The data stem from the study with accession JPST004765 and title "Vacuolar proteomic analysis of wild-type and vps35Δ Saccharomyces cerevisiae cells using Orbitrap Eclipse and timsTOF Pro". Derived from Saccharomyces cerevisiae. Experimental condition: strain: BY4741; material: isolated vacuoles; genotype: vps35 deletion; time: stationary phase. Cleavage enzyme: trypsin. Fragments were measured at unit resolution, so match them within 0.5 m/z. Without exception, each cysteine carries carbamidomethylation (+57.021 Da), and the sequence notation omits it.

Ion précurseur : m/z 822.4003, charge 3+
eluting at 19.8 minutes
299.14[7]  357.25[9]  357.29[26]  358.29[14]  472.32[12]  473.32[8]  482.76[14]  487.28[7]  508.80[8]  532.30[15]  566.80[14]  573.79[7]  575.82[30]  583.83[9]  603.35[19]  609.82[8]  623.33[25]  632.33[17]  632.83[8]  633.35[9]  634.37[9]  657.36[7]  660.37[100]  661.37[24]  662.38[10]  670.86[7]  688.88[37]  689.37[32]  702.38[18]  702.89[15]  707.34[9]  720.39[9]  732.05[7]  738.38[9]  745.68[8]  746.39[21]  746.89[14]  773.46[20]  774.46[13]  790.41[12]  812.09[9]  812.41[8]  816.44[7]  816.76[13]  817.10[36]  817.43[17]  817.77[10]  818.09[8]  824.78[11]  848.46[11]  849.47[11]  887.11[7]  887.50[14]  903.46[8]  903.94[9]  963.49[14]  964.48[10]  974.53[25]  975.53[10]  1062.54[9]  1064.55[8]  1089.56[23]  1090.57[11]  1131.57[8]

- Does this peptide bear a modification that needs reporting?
  No modifications to list.

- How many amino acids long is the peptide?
  A total of 22 residues.

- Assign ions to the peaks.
  472.32 y4, 603.35 y5, 660.37 y6, 773.46 y7, 887.50 y8, 974.53 y9, 1089.56 y10, 720.39 b6, 848.46 b7, 963.49 b8, 1062.54 b9, 632.33 b11^2+, 688.88 b12^2+, 746.39 b13^2+, 903.46 b16^2+, 487.28 b4-17, 1131.57 b10-18, 623.33 b11-18^2+, 357.25 y3 or b3, 702.38 y13^2+ or b6-18, 816.76 p-18^3+, 661.37 y6 13C, 774.46 y7 13C, 964.48 b8 13C, 975.53 y9 13C, 1090.57 y10 13C

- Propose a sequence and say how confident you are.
  KLDFESQDVSNLDSNLGMDPLK (near certain)

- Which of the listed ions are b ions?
  b6, b7, b8, b9, b11, b12, b13 and b16.

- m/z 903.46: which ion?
  The peak at m/z 903.46 comes from b16^2+, that is, the first 16 residues (KLDFESQDVSNLDSNL), charge 2+.

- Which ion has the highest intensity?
  m/z: 660.37 | Ion: y6 | Description: the last 6 residues (GMDPLK), charge 1+

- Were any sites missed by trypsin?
  Count: 1. Location: after K1.